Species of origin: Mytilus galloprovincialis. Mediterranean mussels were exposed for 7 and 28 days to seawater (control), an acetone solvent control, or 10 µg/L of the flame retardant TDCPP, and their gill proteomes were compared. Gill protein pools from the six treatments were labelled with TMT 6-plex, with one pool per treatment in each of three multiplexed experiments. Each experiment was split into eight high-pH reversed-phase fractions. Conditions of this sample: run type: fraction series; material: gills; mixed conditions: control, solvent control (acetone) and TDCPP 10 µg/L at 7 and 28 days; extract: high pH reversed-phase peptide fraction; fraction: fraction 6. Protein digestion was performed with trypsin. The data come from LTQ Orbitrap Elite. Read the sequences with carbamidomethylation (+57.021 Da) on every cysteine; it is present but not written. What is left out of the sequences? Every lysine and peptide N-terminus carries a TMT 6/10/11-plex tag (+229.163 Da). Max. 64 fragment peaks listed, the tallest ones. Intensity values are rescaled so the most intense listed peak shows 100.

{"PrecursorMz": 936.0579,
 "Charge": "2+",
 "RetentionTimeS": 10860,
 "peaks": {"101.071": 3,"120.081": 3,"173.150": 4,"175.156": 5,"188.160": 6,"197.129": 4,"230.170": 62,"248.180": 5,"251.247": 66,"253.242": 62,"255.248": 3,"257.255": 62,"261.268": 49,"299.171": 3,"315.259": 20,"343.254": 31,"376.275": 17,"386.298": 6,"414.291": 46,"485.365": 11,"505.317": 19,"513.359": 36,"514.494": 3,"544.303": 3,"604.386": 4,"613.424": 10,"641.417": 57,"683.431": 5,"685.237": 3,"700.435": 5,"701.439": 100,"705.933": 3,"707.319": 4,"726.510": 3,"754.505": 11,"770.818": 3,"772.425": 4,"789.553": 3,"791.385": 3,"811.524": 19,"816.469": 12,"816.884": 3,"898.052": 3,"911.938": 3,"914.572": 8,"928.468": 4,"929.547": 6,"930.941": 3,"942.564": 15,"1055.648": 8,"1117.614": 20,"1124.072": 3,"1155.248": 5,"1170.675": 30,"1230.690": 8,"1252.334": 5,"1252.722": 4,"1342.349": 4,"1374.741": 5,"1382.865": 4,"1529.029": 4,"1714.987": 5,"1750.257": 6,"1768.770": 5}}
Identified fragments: 376.275 (y1 +K), 505.317 (y2 +E), 604.386 (y3 +V), 701.439 (y4 +P), 816.469 (y5 +D), 929.547 (y6 +L), 1117.614 (y8 +GM), 1230.690 (y9 +L), 343.254 (b1 +L), 414.291 (b2 +A), 513.359 (b3 +V), 641.417 (b4 +Q), 754.505 (b5 +L), 811.524 (b6 +G), 942.564 (b7 +M), 1055.648 (b8 +L), 1170.675 (b9 +D), 683.431 (y4-18), 315.259 (a1), 386.298 (a2), 485.365 (a3), 613.424 (a4), 726.510 (a5), 914.572 (a7), 197.129 (internal-PV), 299.171 (internal-AVQ), 101.071 (imm Q), 230.170 (tag ion)
What it could be:
* LAVQLGMLDPVEK 99%
Chemical formula: C79[13C]8H149N17[15N]2O23S
Theoretical neutral mass: 1870.1004 Da
Precursor error: +0.5 ppm
Intensity explained: 61%
Bond coverage: 12 of 12
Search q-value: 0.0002
Protein: Peroxiredoxin 6, 1-Cys peroxiredoxin (MGAL_10B004040, A0A8B6FA66)
Protein's organism: Mytilus galloprovincialis
Order taken from the database: none